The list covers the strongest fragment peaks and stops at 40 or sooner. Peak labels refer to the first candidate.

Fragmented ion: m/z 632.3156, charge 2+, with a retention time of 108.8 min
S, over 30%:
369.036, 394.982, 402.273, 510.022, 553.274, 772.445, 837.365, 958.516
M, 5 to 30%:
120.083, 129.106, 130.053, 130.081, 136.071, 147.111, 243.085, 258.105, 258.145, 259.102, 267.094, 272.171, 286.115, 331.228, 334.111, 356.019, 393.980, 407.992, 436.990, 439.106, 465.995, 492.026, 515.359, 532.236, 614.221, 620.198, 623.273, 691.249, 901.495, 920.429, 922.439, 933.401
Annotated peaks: 147.111 [y1] | 331.228 [y3] | 402.273 [y4] | 515.359 [y5] | 772.445 [y7] | 901.495 [y8] | 958.516 [y9] | 553.274 [y10 2+] | 933.401 [b9]
Possible sequences:
  SAM[+15.9949]GEEQIAALK (99%)
Formula: C52H90N14O20S
Share of listed intensity explained: 32%
Bond coverage: 8 of 11
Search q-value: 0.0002

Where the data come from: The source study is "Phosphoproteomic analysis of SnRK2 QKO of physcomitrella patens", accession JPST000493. Sample conditions: organism: Physcomitrella patens. Digestion of the proteins employed trypsin. What were the spectra measured on? TripleTOF 5600.